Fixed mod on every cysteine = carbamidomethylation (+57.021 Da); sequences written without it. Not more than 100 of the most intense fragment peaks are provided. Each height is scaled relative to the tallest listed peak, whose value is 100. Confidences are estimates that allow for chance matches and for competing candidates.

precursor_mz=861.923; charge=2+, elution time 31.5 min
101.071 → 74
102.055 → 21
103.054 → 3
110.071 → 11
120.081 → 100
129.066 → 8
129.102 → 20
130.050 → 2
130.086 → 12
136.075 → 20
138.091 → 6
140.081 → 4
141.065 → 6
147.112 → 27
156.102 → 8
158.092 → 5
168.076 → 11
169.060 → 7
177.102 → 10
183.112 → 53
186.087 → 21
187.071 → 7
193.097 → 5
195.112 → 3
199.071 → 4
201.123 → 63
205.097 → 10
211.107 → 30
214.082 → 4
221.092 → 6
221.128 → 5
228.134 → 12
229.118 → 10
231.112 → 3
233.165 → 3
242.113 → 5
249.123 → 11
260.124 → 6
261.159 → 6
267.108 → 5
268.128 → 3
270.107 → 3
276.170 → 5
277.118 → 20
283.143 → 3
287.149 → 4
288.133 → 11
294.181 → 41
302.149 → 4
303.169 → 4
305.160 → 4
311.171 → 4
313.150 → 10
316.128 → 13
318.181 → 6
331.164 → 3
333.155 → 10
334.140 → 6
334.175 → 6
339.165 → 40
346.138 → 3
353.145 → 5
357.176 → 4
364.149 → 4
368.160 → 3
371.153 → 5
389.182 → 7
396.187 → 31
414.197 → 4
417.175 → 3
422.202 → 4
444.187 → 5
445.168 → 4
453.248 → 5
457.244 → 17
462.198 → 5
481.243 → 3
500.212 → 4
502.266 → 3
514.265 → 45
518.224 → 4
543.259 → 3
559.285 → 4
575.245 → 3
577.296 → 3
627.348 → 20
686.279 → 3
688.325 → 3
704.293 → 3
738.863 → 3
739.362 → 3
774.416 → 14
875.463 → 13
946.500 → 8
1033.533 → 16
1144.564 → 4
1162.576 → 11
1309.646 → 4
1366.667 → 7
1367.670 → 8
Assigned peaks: imm(Q) 101.071 | a1 102.055 | imm(F) 120.081 | y1-H2O 129.102 | y1-NH3 130.086 | imm(Y) 136.075 | y1 147.112 | internal QG-CO 158.092 | internal GF-CO 177.102 | internal QG 186.087 | internal GY-CO 193.097 | a2 201.123 | internal GF 205.097 | b2-H2O 211.107 | internal GY 221.092 | internal TF-CO 221.128 | internal VQ 228.134 | b2 229.118 | internal TF-H2O 231.112 | internal FL-CO 233.165 | internal SAT-H2O 242.113 | internal TF 249.123 | internal SAT 260.124 | internal FL 261.159 | y2-H2O 276.170 | internal FE 277.118 | y2 294.181 | internal GFE-H2O 316.128 | internal FLG 318.181 | internal QGF 333.155 | internal GFE 334.140 | internal LGY 334.175 | b3-H2O 339.165 | internal FES-H2O 346.138 | b3 357.176 | internal FES 364.149 | internal GYF 368.160 | b4-H2O 396.187 | b4 414.197 | y3 457.244 | internal QGFE 462.198 | internal FLGY 481.243 | y4 514.265 | b5-H2O 543.259 | y5 627.348 | y13-H2O++ 738.863 | y13-H2O++ 13C 739.362 | y6 774.416 | y7 875.463 | y8 946.500 | y9 1033.533 | y10-H2O 1144.564 | y10 1162.576 | y11 1309.646 | y12 1366.667 | y12 13C 1367.670
Possible peptides:
- EVQGFESATFLGYFK (prob. 99%)
Mods: none
Monoisotopic mass: 1721.8301 Da
Matched intensity: 77%
Cleavages seen: 13 of 14

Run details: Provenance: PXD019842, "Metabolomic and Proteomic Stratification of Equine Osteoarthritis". Organism of origin: Equus caballus. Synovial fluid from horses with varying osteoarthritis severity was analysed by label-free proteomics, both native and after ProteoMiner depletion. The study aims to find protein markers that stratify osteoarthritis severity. Protease: trypsin. Instrument of acquisition: Q Exactive.